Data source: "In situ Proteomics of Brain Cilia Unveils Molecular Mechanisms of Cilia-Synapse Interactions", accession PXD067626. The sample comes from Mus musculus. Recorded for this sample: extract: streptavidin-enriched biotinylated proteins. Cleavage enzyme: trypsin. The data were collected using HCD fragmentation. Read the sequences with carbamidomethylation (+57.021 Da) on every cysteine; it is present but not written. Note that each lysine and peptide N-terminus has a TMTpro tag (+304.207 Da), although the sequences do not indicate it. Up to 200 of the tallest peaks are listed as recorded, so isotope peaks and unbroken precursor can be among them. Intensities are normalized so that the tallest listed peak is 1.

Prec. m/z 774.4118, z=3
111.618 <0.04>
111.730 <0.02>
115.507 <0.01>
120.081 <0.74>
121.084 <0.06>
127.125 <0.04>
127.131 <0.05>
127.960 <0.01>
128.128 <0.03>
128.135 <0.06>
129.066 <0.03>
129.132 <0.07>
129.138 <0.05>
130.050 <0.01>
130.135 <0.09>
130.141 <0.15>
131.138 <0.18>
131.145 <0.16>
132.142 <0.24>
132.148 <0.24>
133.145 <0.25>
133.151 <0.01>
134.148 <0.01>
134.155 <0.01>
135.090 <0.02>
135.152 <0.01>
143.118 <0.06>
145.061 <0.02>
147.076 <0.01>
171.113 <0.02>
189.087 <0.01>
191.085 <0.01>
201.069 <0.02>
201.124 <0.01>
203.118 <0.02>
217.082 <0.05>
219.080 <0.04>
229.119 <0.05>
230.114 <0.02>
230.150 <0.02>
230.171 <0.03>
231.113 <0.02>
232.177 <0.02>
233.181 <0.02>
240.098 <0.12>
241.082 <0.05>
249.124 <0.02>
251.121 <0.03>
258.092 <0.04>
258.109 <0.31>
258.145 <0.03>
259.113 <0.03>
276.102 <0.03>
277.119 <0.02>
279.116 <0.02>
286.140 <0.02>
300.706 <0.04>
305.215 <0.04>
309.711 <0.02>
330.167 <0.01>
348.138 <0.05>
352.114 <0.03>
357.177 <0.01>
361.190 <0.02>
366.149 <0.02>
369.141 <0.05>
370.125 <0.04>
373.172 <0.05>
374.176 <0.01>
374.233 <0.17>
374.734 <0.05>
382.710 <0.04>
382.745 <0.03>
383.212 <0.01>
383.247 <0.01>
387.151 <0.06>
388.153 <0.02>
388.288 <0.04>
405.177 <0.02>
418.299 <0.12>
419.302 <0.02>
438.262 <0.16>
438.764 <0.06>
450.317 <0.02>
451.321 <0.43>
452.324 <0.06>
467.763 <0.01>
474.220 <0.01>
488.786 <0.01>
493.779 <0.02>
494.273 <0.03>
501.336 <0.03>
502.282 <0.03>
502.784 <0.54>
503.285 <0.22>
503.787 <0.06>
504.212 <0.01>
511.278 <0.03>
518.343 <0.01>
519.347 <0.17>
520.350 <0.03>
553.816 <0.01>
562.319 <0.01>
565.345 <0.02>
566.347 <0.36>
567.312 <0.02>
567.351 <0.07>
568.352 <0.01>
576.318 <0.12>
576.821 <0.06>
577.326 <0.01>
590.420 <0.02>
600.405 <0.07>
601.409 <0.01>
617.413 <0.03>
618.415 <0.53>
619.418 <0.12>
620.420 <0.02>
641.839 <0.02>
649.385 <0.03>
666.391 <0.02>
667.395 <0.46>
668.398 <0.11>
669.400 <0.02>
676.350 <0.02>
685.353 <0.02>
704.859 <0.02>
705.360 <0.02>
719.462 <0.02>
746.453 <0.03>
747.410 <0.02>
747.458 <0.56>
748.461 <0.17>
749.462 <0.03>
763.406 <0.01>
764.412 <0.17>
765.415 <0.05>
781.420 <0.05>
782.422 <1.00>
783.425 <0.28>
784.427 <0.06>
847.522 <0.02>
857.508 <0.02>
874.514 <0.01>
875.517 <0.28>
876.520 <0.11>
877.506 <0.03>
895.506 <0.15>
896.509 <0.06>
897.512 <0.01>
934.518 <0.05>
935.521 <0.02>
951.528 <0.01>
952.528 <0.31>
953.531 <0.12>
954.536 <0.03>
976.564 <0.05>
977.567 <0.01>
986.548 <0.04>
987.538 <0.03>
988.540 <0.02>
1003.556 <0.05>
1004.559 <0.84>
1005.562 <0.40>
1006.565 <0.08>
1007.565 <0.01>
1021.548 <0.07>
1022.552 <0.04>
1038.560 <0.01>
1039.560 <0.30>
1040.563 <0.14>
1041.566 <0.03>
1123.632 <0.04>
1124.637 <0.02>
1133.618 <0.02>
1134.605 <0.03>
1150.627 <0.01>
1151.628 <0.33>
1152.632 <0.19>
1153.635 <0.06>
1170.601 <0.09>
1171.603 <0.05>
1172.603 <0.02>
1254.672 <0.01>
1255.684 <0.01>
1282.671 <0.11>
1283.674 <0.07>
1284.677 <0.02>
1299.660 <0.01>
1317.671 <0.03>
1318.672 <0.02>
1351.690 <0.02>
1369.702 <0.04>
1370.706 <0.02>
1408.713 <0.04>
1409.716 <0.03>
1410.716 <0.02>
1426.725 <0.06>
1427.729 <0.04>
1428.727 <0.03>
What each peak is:
451.32 y1+ +K
566.35 y2+ +D
667.40 y3+ +T
782.42 y4+ +D
895.51 y5+ +I
952.53 y6+ +G
1039.56 y7+ +S
1170.60 y8+ +M
1317.67 y9+ +F
418.30 b1+ +L
519.35 b2+ +T
618.42 b3+ +V
747.46 b4+ +E
875.52 b5+ +Q
1004.56 b6+ +E
1151.63 b7+ +F
1282.67 b8+ +M
1369.70 b9+ +S
1426.73 b10+ +G
649.39 y3-H2O+
764.41 y4-H2O+
382.71 y4-H2O++
934.52 y6-H2O+
467.76 y6-H2O++
1021.55 y7-H2O+
511.28 y7-H2O++
1299.66 y9-H2O+
501.34 b2-H2O+
600.41 b3-H2O+
857.51 b5-H2O+
986.55 b6-H2O+
987.54 b6-NH3+
1133.62 b7-H2O+
1134.61 b7-NH3+
1351.69 b9-H2O+
1408.71 b10-H2O+
590.42 a3+
719.46 a4+
847.52 a5+
976.56 a6+
1123.63 a7+
1254.67 a8+
143.12 int. GI-CO
145.06 int. SG
171.11 int. GI
189.09 int. DT-CO
191.09 int. MS-CO
201.07 int. MS-H2O
201.12 int. TV
217.08 int. DT
219.08 int. MS
229.12 int. VE
230.11 int. EQ-CO
240.10 int. EQ-H2O
249.12 int. EF-CO
251.12 int. FM-CO
258.09 int. MSG-H2O
258.11 int. EQ
258.15 int. SGI
276.10 int. MSG
277.12 int. EF
279.12 int. FM
286.14 int. GID
330.17 int. TVE
348.14 int. FMS-H2O
357.18 int. VEQ
366.15 int. FMS
369.14 int. EQE-H2O
373.17 int. SGID
387.15 int. EQE
405.18 int. QEF
120.08 imm(F)
305.22 whole tag
127.13 tag reporter
127.13 tag reporter
128.13 tag reporter
128.14 tag reporter
129.13 tag reporter
129.14 tag reporter
130.14 tag reporter
130.14 tag reporter
131.14 tag reporter
131.15 tag reporter
132.14 tag reporter
132.15 tag reporter
133.15 tag reporter
133.15 tag reporter
134.15 tag reporter
134.16 tag reporter
135.15 tag reporter
121.08 imm(F) M+1
259.11 int. EQ M+1
374.18 int. SGID M+1
383.21 y4-H2O++ M+1
388.15 int. EQE M+1
419.30 b1+ M+1
452.32 y1+ M+1
520.35 b2+ M+1
567.35 y2+ M+1
568.35 y2+ M+2
601.41 b3-H2O+ M+1
619.42 b3+ M+1
620.42 b3+ M+2
668.40 y3+ M+1
669.40 y3+ M+2
748.46 b4+ M+1
749.46 b4+ M+2
765.42 y4-H2O+ M+1
783.43 y4+ M+1
784.43 y4+ M+2
876.52 b5+ M+1
896.51 y5+ M+1
897.51 y5+ M+2
935.52 y6-H2O+ M+1
953.53 y6+ M+1
954.54 y6+ M+2
977.57 a6+ M+1
988.54 b6-NH3+ M+1
1005.56 b6+ M+1
1006.57 b6+ M+2
1007.57 b6+ M+3
1022.55 y7-H2O+ M+1
1040.56 y7+ M+1
1041.57 y7+ M+2
1124.64 a7+ M+1
1152.63 b7+ M+1
1153.64 b7+ M+2
1171.60 y8+ M+1
1172.60 y8+ M+2
1255.68 a8+ M+1
1283.67 b8+ M+1
1284.68 b8+ M+2
1318.67 y9+ M+1
1370.71 b9+ M+1
1409.72 b10-H2O+ M+1
1410.72 b10-H2O+ M+2
1427.73 b10+ M+1
1428.73 b10+ M+2
Sequence: LTVEQEFMSGIDTDK (almost certain, 99%)
Modified residues: only the fixed ones; Formula: C89[13C]14H167N19[15N]4O34S; Calculated monoisotopic mass: 2320.2118 Da; Mass error: +0.8 ppm; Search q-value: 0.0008; Stretches of unproven order: none